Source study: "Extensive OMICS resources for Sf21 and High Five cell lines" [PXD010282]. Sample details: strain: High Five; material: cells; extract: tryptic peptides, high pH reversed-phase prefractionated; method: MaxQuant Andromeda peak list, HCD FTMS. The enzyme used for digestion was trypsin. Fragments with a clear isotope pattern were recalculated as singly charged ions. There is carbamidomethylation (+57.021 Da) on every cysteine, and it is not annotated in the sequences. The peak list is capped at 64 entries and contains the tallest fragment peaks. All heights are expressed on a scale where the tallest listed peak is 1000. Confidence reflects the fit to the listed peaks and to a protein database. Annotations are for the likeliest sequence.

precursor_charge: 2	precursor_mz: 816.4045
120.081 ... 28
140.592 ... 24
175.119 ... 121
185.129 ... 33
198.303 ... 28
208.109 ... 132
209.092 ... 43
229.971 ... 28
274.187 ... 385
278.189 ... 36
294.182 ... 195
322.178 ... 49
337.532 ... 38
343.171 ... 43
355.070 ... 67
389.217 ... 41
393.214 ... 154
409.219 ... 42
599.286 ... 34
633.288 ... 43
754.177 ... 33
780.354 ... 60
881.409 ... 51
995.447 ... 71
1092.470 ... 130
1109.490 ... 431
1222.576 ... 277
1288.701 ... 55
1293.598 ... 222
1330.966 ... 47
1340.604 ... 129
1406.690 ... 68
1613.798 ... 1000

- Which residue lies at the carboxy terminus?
  That is arginine (R).

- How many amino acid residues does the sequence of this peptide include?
  14 residues in total.

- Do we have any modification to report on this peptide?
  No, none.

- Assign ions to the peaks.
  175.119 y1; 274.187 y2; 389.217 y3; 633.288 y5; 780.354 y6; 881.409 y7; 995.447 y8; 1109.490 y9; 1222.576 y10; 1293.598 y11; 1406.690 y12; 1092.470 y9-NH3; 208.109 b2-H2O; 209.092 b2-NH3; 322.178 b3-NH3; 393.214 b4-NH3; 1340.604 b12-H2O; 185.129 IA internal; 120.081 immonium F

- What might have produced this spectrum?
  QPIALNNTFEDDVR
Certainty: very strong
Could also be: none found